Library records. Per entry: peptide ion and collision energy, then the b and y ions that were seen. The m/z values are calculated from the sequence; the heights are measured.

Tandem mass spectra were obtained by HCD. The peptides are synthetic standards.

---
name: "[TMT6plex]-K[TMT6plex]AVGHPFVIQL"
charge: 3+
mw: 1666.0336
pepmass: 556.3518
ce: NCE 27
ions:
  132.102: 0.05  # y1
  260.160: 0.34  # y2
  329.736: 0.01  # b2 2+
  373.245: 0.13  # y3
  379.270: 0.02  # b3 2+
  407.781: 0.03  # b4 2+
  472.313: 0.02  # y4
  476.311: 1.00  # b5 2+
  524.837: 0.05  # b6 2+
  598.371: 0.40  # b7 2+
  647.905: 0.69  # b8 2+
  704.447: 0.52  # b9 2+
  716.434: 0.06  # y6
  768.477: 0.04  # b10 2+
  814.555: 0.01  # b4
  951.614: 0.03  # b5

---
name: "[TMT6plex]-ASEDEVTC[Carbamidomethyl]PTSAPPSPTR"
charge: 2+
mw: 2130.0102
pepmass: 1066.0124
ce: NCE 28
ions:
  301.207: 0.27  # b1
  373.219: 0.13  # y3
  517.282: 0.19  # b3
  632.309: 0.94  # b4
  654.357: 1.00  # y6
  725.394: 0.14  # y7
  761.352: 0.29  # b5
  812.426: 0.09  # y8
  860.420: 0.45  # b6
  961.468: 0.24  # b7
  1010.527: 0.53  # y10
  1121.498: 0.34  # b8
  1170.557: 0.22  # y11
  1271.605: 0.42  # y12
  1370.673: 0.25  # y13
  1406.631: 0.13  # b11
  1477.668: 0.52  # b12
  1499.716: 0.34  # y14
  1830.817: 0.11  # y17

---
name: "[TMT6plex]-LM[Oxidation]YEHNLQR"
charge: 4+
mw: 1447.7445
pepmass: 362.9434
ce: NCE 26
ions:
  175.119: 0.35  # y1
  208.634: 0.03  # y3 2+
  303.178: 0.45  # y2
  334.185: 0.66  # y5 2+
  398.707: 0.11  # y6 2+
  416.262: 0.53  # y3
  460.231: 0.09  # b5 2+
  517.252: 0.10  # b6 2+
  530.305: 1.00  # y4
  667.363: 0.24  # y5
  782.396: 0.03  # b4
  796.406: 0.05  # y6

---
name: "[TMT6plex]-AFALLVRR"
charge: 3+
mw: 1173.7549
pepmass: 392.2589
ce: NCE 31
ions:
  166.114: 0.01  # y2 2+
  175.119: 0.59  # y1
  215.648: 0.06  # y3 2+
  272.190: 0.09  # y4 2+
  301.207: 0.16  # b1
  328.732: 0.07  # y5 2+
  331.220: 0.06  # y2
  364.250: 0.04  # y6 2+
  430.288: 0.15  # y3
  437.785: 0.16  # y7 2+
  448.276: 0.46  # b2
  500.829: 0.19  # b7 2+
  519.313: 1.00  # b3
  543.373: 0.13  # y4
  632.397: 0.53  # b4
  656.457: 0.05  # y5
  727.494: 0.04  # y6
  745.481: 0.15  # b5
  844.549: 0.05  # b6
  874.562: 0.02  # y7

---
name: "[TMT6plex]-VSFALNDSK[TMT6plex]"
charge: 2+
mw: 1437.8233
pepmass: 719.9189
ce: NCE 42
ions:
  329.239: 0.77  # b1
  376.276: 0.31  # y1
  416.271: 0.72  # b2
  463.308: 1.00  # y2
  563.339: 0.51  # b3
  578.335: 0.19  # y3
  634.376: 0.56  # b4
  692.378: 0.27  # y4
  747.460: 0.18  # b5
  805.462: 0.15  # y5
  861.503: 0.09  # b6
  876.499: 0.13  # y6
  976.530: 0.20  # b7
  1023.567: 0.07  # y7
  1063.562: 0.03  # b8
  1110.599: 0.15  # y8

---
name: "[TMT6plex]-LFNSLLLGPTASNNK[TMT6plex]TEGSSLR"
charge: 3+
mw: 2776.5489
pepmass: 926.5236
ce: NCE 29
ions:
  175.119: 0.33  # y1
  288.203: 0.04  # y2
  343.254: 0.59  # b1
  375.235: 0.05  # y3
  462.267: 0.03  # y4
  490.323: 0.28  # b2
  519.289: 0.44  # y5
  553.822: 0.09  # y8 2+
  604.366: 0.26  # b3
  610.843: 0.12  # y9 2+
  648.331: 0.09  # y6
  667.865: 0.07  # y10 2+
  691.398: 0.46  # b4
  711.381: 0.11  # y11 2+
  746.899: 0.10  # y12 2+
  749.379: 0.12  # y7
  804.482: 0.73  # b5
  845.950: 0.54  # y14 2+
  874.460: 0.91  # y15 2+
  917.566: 1.00  # b6
  931.003: 0.49  # y16 2+
  987.544: 0.37  # y17 2+
  1015.096: 0.12  # b15 2+
  1030.650: 0.66  # b7
  1044.087: 0.13  # y18 2+
  1065.620: 0.05  # b16 2+
  1087.671: 0.53  # b8
  1106.637: 0.04  # y8
  1130.141: 0.24  # b17 2+
  1144.624: 0.31  # y20 2+
  1158.652: 0.04  # b18 2+
  1202.168: 0.05  # b19 2+
  1218.158: 0.54  # y21 2+
  1220.680: 0.07  # y9
  1245.684: 0.07  # b20 2+
  1285.772: 0.04  # b10
  1302.226: 0.26  # b21 2+
  1334.723: 0.07  # y10
  1421.755: 0.19  # y11
  1492.792: 0.09  # y12
  1690.892: 0.22  # y14
  1747.914: 0.36  # y15
  1860.998: 0.09  # y16
  1974.082: 0.04  # y17

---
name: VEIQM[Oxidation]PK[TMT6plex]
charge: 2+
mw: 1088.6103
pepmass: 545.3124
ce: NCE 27
ions:
  229.118: 0.26  # b2
  342.202: 0.08  # b3
  374.715: 0.28  # y4 2+
  376.276: 0.13  # y1
  431.257: 0.32  # y5 2+
  470.261: 0.11  # b4
  473.328: 1.00  # y2
  495.778: 0.02  # y6 2+
  617.296: 0.17  # b5
  620.364: 0.28  # y3
  748.422: 0.13  # y4
  861.507: 0.04  # y5

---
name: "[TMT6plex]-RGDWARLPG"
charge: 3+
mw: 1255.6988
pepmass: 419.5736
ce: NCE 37
ions:
  173.092: 0.68  # y2
  193.639: 0.07  # b1 2+
  222.150: 0.03  # b2 2+
  279.664: 1.00  # b3 2+
  286.176: 0.04  # y3
  372.703: 0.10  # b4 2+
  386.271: 0.03  # b1
  408.222: 0.19  # b5 2+
  436.225: 0.03  # y8 2+
  442.277: 0.11  # y4
  443.293: 0.04  # b2
  486.272: 0.03  # b6 2+
  513.314: 0.38  # y5
  558.320: 0.10  # b3
  699.394: 0.50  # y6
  744.399: 0.04  # b4
  815.436: 0.14  # b5
  871.442: 0.08  # y8

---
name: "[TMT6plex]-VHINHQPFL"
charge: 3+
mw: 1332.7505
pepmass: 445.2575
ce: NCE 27
ions:
  132.102: 0.09  # y1
  233.652: 0.02  # b2 2+
  279.170: 0.05  # y2
  329.239: 0.02  # b1
  347.216: 0.01  # b4 2+
  376.223: 0.06  # y3
  415.745: 0.21  # b5 2+
  466.298: 0.10  # b2
  479.775: 1.00  # b6 2+
  528.301: 0.07  # b7 2+
  601.835: 0.10  # b8 2+
  693.424: 0.04  # b4
  830.483: 0.04  # b5

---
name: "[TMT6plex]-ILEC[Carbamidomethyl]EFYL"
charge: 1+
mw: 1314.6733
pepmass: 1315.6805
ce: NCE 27
ions:
  343.254: 0.34  # b1
  456.338: 0.33  # b2
  585.381: 0.53  # b3
  745.412: 0.25  # b4
  874.454: 0.80  # b5
  973.434: 0.02  # y7
  1021.523: 1.00  # b6
  1184.586: 0.92  # b7